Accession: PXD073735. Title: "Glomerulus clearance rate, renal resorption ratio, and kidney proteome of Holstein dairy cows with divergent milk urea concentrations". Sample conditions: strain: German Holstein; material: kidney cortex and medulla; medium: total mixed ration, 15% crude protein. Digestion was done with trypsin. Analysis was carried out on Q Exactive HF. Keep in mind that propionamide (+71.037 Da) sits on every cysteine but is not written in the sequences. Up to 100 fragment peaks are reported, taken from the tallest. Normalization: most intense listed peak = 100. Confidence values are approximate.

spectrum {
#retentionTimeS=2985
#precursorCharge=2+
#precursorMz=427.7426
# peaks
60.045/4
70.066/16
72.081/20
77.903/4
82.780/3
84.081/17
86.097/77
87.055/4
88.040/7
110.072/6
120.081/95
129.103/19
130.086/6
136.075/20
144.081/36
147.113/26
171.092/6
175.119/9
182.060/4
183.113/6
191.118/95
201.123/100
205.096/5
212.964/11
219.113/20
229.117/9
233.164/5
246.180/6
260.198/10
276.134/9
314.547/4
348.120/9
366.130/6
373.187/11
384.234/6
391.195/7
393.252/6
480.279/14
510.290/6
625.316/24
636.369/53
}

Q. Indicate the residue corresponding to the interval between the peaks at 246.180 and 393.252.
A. Here the gap is 147.072, a match for phenylalanine (F) with its residue mass of 147.068.

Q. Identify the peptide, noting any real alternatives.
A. AFGVSFVK (prob. 0.99)

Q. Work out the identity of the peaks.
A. imm(S) (60.045) | imm(V) (72.081) | imm(K-NH3) (84.081) | imm(F) (120.081) | y1-H2O (129.103) | y1-NH3 (130.086) | y1 (147.113) | a2 (191.118) | int FG (205.096) | b2 (219.113) | y2 (246.180) | b3 (276.134) | int FGVS (391.195) | y3 (393.252) | y4 (480.279) | y6 (636.369)

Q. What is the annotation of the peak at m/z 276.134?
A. m/z 276.134 is b3: the first 3 residues (AFG), charge 1+.

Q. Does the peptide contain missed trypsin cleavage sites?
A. No missed sites.

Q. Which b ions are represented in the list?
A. b2 and b3.

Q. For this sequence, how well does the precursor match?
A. By calculation the m/z is 427.7422, which means an error of +1.0 ppm.